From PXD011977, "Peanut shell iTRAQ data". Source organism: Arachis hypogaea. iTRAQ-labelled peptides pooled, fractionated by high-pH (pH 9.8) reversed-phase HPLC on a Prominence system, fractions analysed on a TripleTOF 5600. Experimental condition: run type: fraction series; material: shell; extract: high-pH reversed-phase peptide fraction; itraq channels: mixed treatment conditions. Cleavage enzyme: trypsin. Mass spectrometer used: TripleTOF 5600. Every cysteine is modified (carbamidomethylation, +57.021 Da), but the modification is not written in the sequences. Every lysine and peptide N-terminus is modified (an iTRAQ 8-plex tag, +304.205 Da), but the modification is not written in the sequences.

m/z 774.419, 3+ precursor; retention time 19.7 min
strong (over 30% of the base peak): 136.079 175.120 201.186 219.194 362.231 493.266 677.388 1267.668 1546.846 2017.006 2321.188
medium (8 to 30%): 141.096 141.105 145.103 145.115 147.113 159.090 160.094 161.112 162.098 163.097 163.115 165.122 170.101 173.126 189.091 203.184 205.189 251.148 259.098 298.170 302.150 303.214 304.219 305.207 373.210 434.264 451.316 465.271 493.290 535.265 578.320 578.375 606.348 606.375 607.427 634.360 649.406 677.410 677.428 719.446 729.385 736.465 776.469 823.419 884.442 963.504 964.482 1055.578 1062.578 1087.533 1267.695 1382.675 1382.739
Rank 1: GMLAVYNSLSEDEKR as its M+1 isotope (prob. 45%); else GMLAVYN[Deamidated]SLSEDEKR (prob. 40%)
A deamidated peptide is hard to tell from a heavier isotope of the unmodified one.
Precursor neutral mass: 2320.235 Da (M+1 peak)
Interpreted peaks (first sequence): y1 175.120 | y2^2 304.219 | b1 362.231 | a2 465.271 | b2 493.266 | a3 578.375 | b3 606.348 | y2 607.427 | b4 677.388 | y3-17 719.446 | y3 736.465 | b5 776.469 | y5-17 963.504 | y8 1267.668